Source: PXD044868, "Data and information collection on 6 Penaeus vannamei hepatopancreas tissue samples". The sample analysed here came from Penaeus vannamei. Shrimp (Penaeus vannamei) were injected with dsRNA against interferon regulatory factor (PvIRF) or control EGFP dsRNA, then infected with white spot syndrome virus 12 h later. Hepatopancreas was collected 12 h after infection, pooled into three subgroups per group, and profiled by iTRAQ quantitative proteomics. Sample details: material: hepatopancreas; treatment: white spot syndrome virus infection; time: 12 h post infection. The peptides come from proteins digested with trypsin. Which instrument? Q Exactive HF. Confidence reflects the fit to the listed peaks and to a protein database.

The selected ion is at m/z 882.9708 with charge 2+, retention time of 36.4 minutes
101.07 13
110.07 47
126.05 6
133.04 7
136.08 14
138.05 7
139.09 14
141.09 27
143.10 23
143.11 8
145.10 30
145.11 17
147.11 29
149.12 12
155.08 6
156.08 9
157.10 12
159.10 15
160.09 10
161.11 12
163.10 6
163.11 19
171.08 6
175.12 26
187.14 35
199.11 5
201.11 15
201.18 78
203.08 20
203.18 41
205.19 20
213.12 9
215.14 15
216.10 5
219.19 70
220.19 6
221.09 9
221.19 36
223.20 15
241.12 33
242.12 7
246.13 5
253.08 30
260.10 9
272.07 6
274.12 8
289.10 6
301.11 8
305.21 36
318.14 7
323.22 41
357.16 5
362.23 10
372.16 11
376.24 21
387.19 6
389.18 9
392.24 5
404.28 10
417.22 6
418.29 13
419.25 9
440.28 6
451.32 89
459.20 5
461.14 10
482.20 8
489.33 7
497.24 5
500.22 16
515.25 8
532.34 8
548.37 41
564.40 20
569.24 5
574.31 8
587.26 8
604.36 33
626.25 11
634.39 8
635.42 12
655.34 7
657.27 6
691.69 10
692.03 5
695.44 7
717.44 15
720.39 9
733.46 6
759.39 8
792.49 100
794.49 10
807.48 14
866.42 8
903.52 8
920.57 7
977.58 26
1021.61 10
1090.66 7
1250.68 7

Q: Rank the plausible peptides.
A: TIGDQC[Carbamidomethyl]LGQPMIK[iTRAQ8plex] 99%

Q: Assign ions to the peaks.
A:
- 451.32: y1+
- 564.40: y2+
- 695.44: y3+
- 792.49: y4+
- 920.57: y5+
- 977.58: y6+
- 1090.66: y7+
- 1250.68: y8+
- 215.14: b2+
- 387.19: b4+
- 515.25: b5+
- 903.52: y5-NH3+
- 497.24: b5-H2O+
- 657.27: b6-H2O+
- 187.14: a2+
- 301.11: internal GDQ
- 357.16: internal QPM
- 459.20: internal QC[Carbamidomethyl]LG
- 461.14: internal GDQC[Carbamidomethyl]
- 101.07: immonium Q
- 133.04: immonium C(cam)

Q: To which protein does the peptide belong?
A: Uncharacterized protein (C7M84_019121, A0A3R7NP48), residues 921 to 933.

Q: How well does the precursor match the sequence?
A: m/z calculated: 882.9681. Resulting error: +3.0 ppm.

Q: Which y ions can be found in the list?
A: y1, y2, y3, y4, y5, y6, y7 and y8.

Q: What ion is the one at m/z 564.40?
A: m/z 564.40, ion y2+, the last 2 residues (IK), charge 1+.